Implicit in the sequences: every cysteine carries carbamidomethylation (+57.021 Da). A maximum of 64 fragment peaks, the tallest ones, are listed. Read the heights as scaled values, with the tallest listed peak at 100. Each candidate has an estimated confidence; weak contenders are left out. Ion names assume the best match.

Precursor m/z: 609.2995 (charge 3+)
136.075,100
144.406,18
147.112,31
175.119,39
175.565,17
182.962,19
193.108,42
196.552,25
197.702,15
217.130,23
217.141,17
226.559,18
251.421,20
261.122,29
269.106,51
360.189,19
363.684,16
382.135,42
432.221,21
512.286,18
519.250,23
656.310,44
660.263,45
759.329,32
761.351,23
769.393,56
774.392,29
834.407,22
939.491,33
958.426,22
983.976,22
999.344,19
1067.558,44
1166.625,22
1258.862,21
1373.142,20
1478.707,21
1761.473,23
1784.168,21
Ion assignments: y1 at 175.119, y4 at 519.250, y5 at 656.310, y6 at 769.393, y8 at 939.491, y9 at 1067.558, y10 at 1166.625, b2 at 269.106, b5 at 660.263, b6 at 759.329, b8 at 958.426, b3-H2O at 382.135, internal-PY at 261.122, internal-PYV at 360.189, imm. Y at 136.075
Candidate peptides:
* HMMPYVQAVIHESQR (99%)
Modifications: none | Calculated mass: 1824.8763 Da | Precursor error: +0.2 ppm | Bond coverage: 9 of 14 | Source protein: Cytochrome P450, family 2, subfamily X, polypeptide 9 (LOC115586055, A0A671VMC7) | Residues: 396-410 | Species: Sparus aurata | Measured neutral mass: 1824.877 Da | Residues the ladder does not order: H1-M2, M3-Y5, E12-Q14

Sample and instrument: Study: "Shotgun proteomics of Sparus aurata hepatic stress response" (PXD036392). Sample organism: Sparus aurata. Experimental condition: material: liver; trial: overcrowding; time: 54 days. Digested with trypsin. The instrument was Q Exactive.